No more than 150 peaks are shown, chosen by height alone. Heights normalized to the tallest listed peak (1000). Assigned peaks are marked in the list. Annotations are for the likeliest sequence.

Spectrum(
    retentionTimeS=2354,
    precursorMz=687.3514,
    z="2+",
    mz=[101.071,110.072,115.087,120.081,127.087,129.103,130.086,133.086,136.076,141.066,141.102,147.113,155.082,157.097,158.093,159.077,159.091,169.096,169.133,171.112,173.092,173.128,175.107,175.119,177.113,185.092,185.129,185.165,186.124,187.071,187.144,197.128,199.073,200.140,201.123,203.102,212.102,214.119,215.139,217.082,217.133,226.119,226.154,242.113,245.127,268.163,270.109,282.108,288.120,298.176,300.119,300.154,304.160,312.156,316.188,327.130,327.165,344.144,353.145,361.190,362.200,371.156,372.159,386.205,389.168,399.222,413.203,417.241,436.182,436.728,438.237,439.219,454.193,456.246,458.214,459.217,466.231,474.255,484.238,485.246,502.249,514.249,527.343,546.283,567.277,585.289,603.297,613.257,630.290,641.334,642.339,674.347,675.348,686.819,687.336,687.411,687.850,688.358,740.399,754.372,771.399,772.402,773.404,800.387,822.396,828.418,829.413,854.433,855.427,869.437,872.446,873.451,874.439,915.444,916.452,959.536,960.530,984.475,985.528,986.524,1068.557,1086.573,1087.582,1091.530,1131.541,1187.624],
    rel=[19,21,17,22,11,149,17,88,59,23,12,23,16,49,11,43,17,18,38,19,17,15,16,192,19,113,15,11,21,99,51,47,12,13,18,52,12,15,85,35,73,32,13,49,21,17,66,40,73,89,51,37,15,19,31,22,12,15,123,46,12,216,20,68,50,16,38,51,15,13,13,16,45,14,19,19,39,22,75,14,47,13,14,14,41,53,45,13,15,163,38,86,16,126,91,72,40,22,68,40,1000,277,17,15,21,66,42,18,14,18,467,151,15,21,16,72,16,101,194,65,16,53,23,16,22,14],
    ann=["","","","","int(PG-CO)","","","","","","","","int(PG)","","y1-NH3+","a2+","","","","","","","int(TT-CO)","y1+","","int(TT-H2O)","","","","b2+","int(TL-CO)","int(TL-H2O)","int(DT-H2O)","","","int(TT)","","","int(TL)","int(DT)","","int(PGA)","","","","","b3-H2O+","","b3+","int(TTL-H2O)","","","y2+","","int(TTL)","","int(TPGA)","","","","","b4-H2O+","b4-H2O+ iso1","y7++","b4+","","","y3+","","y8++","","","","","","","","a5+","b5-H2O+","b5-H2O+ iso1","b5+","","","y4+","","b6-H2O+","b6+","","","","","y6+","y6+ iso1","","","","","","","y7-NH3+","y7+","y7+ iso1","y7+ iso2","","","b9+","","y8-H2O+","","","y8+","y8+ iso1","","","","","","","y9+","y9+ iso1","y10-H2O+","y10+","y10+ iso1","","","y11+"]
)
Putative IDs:
1. ADTTLTPGAELER	99%
Modifications: none
Formula: C57H96N16O23
Theoretical neutral mass: 1372.6834 Da
Mass error: +3.5 ppm
Matched intensity: 62%
Backbone bonds with an ion: 10 of 12
Taxon: Myxococcus xanthus
Precursor neutral mass: 1372.688 Da

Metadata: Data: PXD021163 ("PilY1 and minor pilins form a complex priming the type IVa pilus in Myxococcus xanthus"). The sample originates from Myxococcus xanthus DK 1622. Experimental condition: strain: DK1622 derivative. Proteins were subjected to digestion with trypsin. Recorded on Q Exactive.